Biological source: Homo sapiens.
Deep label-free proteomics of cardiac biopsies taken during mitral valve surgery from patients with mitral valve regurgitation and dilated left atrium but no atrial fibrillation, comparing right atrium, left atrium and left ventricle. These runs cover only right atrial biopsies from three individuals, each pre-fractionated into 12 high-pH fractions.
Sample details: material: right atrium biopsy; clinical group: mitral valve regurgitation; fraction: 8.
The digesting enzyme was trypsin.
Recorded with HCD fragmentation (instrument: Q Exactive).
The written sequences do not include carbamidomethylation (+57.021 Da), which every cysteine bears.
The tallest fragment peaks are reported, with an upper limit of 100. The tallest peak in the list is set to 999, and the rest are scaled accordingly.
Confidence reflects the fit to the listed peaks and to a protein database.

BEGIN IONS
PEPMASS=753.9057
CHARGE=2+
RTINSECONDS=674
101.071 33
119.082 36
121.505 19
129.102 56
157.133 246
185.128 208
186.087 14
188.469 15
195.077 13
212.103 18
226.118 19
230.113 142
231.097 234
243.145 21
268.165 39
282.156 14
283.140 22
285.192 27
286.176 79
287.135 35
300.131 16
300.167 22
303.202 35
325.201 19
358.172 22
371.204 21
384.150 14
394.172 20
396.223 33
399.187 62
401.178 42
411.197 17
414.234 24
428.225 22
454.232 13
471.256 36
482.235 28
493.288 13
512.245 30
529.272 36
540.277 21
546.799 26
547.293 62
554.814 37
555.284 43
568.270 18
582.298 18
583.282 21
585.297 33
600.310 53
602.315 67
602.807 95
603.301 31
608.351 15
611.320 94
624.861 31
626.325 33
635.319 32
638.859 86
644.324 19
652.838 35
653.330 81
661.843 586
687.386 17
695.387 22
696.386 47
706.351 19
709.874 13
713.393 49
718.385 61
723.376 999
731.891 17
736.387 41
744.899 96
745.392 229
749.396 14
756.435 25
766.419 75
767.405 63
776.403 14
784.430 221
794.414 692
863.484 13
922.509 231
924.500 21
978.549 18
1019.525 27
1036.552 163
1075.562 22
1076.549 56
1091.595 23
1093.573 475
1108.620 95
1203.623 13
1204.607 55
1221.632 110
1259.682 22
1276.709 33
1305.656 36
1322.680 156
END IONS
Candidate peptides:
- AITQGNKAPARPAPD (high, 99%)
PTMs: none | Chemical formula: C64H107N21O21 | Intensity explained: 89% | Bonds covered: 13 of 14 | Protein: Myosin-binding protein C, cardiac-type (MYBPC3, Q14896) | Specificity: one end was not made by the enzyme | Order not shown by the fragments: P12-A13
Ion assignments: imm. Q = 101.071, a2 = 157.133, b2 = 185.128, internal QG = 186.087, internal TQ-H2O = 212.103, internal TQ = 230.113, y2 = 231.097, internal NK = 243.145, b3-H2O = 268.165, b3 = 286.176, internal TQG = 287.135, internal QGN = 300.131, internal GNK = 300.167, internal PAR = 325.201, internal GNKA = 371.204, b4-H2O = 396.223, y4 = 399.187, internal TQGN = 401.178, b4 = 414.234, internal QGNK = 428.225, b5-NH3 = 454.232, b5 = 471.256, internal PARPA = 493.288, y11^2 = 547.293, b11^2 = 554.814, y5 = 555.284, b6-NH3 = 568.270, b6 = 585.297, y12-H2O^2 = 602.315, y12-NH3^2 = 602.807, y12^2 = 611.320, y6 = 626.325, b13^2 = 638.859, y13-H2O^2 = 652.838, y13-NH3^2 = 653.330, y13^2 = 661.843, b14^2 = 687.386, b7-H2O = 695.387, y7-NH3 = 706.351, y14-NH3^2 = 709.874, b7 = 713.393, y14^2 = 718.385, y7 = 723.376, precursor-H2O^2 = 744.899, precursor-NH3^2 = 745.392, a8 = 756.435, b8-H2O = 766.419, b8-NH3 = 767.405, y8-H2O = 776.403, b8 = 784.430, y8 = 794.414, y9 = 922.509, y10-NH3 = 1019.525, y10 = 1036.552, y11-H2O = 1075.562, y11-NH3 = 1076.549, b11-NH3 = 1091.595, y11 = 1093.573, b11 = 1108.620, y12-H2O = 1203.623, y12-NH3 = 1204.607, y12 = 1221.632, b13-NH3 = 1259.682, b13 = 1276.709, y13-NH3 = 1305.656, y13 = 1322.680